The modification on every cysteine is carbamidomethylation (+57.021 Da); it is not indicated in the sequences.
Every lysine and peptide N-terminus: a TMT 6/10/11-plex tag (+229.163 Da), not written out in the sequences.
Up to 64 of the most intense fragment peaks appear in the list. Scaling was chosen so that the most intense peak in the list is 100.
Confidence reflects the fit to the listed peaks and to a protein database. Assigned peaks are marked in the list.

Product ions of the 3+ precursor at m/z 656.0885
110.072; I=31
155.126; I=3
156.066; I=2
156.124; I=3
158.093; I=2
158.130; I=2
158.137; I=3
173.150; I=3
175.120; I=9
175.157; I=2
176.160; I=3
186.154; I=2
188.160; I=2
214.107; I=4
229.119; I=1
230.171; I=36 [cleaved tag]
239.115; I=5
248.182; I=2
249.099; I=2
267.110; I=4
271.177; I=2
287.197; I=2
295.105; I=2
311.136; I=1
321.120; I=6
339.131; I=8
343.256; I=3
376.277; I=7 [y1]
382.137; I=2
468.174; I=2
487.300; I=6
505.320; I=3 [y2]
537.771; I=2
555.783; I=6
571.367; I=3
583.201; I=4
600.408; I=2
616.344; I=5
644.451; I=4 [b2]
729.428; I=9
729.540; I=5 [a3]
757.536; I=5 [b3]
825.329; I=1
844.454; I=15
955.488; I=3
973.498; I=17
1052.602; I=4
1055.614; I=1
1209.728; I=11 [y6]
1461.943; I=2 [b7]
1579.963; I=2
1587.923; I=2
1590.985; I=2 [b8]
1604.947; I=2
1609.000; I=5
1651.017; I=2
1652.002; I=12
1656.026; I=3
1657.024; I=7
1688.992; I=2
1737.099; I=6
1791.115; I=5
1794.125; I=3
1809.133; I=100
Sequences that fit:
  GKLPSYKEK, 0.90
PTMs: only the fixed ones
Precursor mass error: +0.1 ppm
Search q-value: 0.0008
Taxon: Homo sapiens

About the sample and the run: The sample derives from Homo sapiens. Experimental condition: strain: iPSC line with NKX2-1 GFP and SFTPC tdTomato reporters; material: iPSC-derived alveolar epithelial type 2 cells; genotype: doxycycline-inducible KRAS G12D in AAVS1; extract: whole proteome; tmt mix: doxycycline vs vehicle. Digestion of the proteins employed trypsin. The peptides were measured on Q Exactive HF-X. Fragments with a clear isotope pattern were recalculated as singly charged ions.